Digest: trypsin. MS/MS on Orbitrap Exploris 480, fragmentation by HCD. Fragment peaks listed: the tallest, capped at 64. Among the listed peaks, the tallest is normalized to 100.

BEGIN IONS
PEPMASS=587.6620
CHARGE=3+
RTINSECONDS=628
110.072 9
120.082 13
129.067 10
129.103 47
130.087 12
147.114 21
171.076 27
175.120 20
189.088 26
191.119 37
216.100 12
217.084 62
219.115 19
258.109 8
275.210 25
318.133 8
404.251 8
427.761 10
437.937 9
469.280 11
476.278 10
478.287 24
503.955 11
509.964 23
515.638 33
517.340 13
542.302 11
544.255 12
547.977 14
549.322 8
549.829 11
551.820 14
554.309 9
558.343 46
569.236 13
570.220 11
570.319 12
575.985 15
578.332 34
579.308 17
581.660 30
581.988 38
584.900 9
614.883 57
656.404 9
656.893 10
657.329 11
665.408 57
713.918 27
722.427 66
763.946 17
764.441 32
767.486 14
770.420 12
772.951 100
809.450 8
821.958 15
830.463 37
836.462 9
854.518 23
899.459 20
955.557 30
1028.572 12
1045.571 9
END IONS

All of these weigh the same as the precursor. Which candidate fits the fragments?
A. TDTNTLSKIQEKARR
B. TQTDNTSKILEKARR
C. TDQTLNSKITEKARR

Chosen: A (TDTNTLSKIQEKARR).

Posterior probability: 0.99
Fragment assignments:
| m/z | ion |
|---|---|
| 175.120 | y1 |
| 189.088 | a2 |
| 216.100 | TN internal |
| 217.084 | b2 |
| 258.109 | QE internal |
| 318.133 | b3 |
| 515.638 | y13^3 |
| 549.829 | y9-NH3^2 |
| 558.343 | y9^2 |
| 581.660 | prec-H2O^3 |
| 581.988 | prec-NH3^3 |
| 614.883 | y10^2 |
| 656.404 | y11-H2O^2 |
| 656.893 | y11-NH3^2 |
| 665.408 | y11^2 |
| 713.918 | y12-NH3^2 |
| 722.427 | y12^2 |
| 763.946 | y13-H2O^2 |
| 764.441 | y13-NH3^2 |
| 772.951 | y13^2 |
| 821.958 | y14-NH3^2 |
| 830.463 | y14^2 |